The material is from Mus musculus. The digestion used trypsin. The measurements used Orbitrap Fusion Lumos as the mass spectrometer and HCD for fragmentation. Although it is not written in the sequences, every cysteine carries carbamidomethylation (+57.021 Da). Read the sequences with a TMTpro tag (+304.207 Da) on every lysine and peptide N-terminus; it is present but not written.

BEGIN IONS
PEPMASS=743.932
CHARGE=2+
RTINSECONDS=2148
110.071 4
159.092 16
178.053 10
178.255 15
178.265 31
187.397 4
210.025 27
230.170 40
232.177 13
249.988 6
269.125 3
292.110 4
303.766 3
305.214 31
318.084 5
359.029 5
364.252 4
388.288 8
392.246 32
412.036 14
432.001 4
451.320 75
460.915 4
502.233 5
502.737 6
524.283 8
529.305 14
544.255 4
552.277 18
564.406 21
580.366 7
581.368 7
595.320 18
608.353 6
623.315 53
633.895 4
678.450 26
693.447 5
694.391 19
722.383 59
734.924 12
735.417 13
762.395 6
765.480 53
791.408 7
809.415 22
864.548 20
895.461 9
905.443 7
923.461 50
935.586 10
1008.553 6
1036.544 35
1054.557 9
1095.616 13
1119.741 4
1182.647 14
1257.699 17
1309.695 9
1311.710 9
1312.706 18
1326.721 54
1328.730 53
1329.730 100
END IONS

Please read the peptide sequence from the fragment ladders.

Precursor neutral mass is 1485.849 Da (m/z 743.932, charge state 2+).

In the y series, reading runs from the C-terminus and begins at water plus a proton (19.018):
y1 451.320: +432.302 = K(+304.21)
y2 564.406: +113.086 = L/I
y3 678.450: +114.044 = N
y4 765.480: +87.030 = S
y5 864.548: +99.068 = V
y6 935.586: +71.038 = A
y7 1095.616: +160.030 = C(+57.02)
Final y -> MH+: 391.24 = S with the terminal +304.21

b series (read from the N-terminus; start 1.007, a proton):
b1 392.246: +391.239 = S with the terminal +304.21
b2 552.277: +160.031 = C(+57.02)
b3 623.315: +71.038 = A
b4 722.383: +99.068 = V
b5 809.415: +87.032 = S
b6 923.461: +114.046 = N
b7 1036.544: +113.083 = L/I
Mass difference, last b ion to MH+ minus H2O: 432.30 = K(+304.21)

The peptide matched here is SCAVSNLK; its mass is calculated as 1485.847 Da. The steps do not tell L from I, so the letters chosen there are not shown by the ladders.

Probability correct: 99%
Matched peaks: {"cleaved tag": 305.214, "a1": 364.252, "b1": 392.246, "y1": 451.320, "a2": 524.283, "b2": 552.277, "y2": 564.406, "a3": 595.320, "b3": 623.315, "y3": 678.450, "a4": 694.391, "b4": 722.383, "p-H2O 2+": 734.924, "p-NH3 2+": 735.417, "y4": 765.480, "b5-H2O": 791.408, "b5": 809.415, "y5": 864.548, "a6": 895.461, "b6-H2O": 905.443, "b6": 923.461, "y6": 935.586, "a7": 1008.553, "b7": 1036.544, "y7": 1095.616}